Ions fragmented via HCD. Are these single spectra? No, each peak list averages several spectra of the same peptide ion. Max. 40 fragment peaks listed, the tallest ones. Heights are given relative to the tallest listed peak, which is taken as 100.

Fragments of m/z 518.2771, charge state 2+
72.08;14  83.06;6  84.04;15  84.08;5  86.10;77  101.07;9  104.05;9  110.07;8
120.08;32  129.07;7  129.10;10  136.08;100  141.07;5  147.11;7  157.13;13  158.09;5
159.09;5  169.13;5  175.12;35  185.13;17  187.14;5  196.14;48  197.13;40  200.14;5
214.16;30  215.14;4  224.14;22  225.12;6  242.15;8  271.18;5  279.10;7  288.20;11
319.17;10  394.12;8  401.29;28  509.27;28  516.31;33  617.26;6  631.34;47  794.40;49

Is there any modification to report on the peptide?
No reportable modification.

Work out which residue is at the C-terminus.
Residue: arginine (R).

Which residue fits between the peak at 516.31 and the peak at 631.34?
The step is 115.03; aspartate (D) has residue mass 115.03 and matches it.

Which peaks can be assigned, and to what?
136.08 imm. Y
86.10 imm. L/I
794.40 y6
631.34 y5
175.12 y1
516.31 y4
214.16 a2
509.27 prec-H2O(2+)
401.29 y3
224.14 b2-H2O
84.04 imm. Q-NH3
288.20 y2
101.07 a1
394.12 int. YDD
242.15 b2
279.10 int. YD
617.26 b5-H2O
225.12 b2-NH3
158.09 y1-NH3
271.18 y2-NH3

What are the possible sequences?
* QLYDDLLR	0.99